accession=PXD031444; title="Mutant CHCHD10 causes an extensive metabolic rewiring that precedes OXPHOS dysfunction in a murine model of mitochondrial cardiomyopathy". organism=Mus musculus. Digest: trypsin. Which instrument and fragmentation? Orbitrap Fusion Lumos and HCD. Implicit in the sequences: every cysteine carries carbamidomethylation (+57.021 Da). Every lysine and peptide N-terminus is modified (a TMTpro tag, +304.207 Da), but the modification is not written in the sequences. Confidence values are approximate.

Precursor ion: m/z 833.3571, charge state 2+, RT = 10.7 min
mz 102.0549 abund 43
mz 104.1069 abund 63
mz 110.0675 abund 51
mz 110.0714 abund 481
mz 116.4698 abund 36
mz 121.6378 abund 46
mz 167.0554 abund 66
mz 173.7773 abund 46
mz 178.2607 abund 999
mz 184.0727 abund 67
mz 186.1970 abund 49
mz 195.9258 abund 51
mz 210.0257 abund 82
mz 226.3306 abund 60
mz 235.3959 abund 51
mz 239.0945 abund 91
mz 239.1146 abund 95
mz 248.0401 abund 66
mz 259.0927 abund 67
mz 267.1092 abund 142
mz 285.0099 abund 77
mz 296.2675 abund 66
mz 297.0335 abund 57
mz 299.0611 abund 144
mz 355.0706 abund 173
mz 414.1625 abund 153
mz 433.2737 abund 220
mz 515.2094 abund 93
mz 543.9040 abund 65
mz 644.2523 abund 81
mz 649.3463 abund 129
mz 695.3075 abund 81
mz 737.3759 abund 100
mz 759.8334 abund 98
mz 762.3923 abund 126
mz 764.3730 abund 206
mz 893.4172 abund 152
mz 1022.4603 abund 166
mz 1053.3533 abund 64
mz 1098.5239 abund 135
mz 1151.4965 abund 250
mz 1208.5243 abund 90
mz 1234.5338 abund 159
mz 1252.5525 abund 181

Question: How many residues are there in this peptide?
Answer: The peptide has 11 residues.

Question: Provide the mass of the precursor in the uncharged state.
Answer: Applying (m/z − 1.00728) × 2 yields 1664.700 Da.

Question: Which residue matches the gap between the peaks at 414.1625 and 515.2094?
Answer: Subtraction gives 101.0469, which matches the residue mass of threonine (T) (101.0477).

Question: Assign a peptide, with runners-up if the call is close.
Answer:
1) QTDDEEETHEE	0.99

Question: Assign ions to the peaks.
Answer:
102.05  imm(E)
110.07  imm(H)
239.11  internal-TH
259.09  y2-H2O
267.11  internal-HE
414.16  y3
433.27  b1
515.21  y4
644.25  y5
649.35  b3
695.31  b9^2+
759.83  b10^2+
764.37  b4
893.42  b5
1022.46  b6
1151.50  b7
1234.53  b8-H2O
1252.55  b8

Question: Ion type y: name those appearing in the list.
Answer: y3, y4 and y5.

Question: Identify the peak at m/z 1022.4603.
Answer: m/z 1022.4603, ion b6, the first 6 residues (QTDDEE), charge 1+.